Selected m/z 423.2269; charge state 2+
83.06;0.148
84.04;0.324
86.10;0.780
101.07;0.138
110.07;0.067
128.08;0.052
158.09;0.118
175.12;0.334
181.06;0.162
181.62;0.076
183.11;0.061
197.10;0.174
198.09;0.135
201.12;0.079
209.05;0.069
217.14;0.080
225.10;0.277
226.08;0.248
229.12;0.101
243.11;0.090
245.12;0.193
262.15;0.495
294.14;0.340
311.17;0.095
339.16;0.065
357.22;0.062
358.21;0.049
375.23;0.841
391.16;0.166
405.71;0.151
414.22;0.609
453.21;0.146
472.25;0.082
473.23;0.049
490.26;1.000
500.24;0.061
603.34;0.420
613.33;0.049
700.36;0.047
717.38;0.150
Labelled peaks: y1 = 175.12, y2 = 262.15, y3 = 375.23, y4 = 490.26, y5 = 603.34, y6 = 717.38, b2 = 243.11, y1-NH3 = 158.09, y2-NH3 = 245.12, y3-H2O = 357.22, y3-NH3 = 358.21, y4-H2O = 472.25, y4-NH3 = 473.23, y6-NH3 = 700.36, b2-H2O = 225.10, b2-NH3 = 226.08, b3-NH3 = 339.16, b4-H2O = 453.21, a1 = 101.07, precursor-H2O^2 = 414.22, int. IS-H2O = 183.11, int. IS = 201.12, int. ID = 229.12, Q-NH3 immonium = 84.04, L/I immonium = 86.10
Rank 1: QNIDISR (confidence 0.99)
Theoretical neutral mass: 844.4403 Da; Mass error: -1.2 ppm; Share of listed intensity explained: 79%; Order taken from the database: none

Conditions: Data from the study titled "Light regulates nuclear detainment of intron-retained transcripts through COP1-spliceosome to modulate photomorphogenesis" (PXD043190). The sample derives from Arabidopsis thaliana. Recorded for this sample: genotype: DCS2 overexpression (YFP tag); treatment: immunoprecipitation bait DCS2 (YFP tag). Digestion of the proteins employed trypsin. Spectra were acquired by HCD fragmentation; the instrument was Orbitrap Fusion.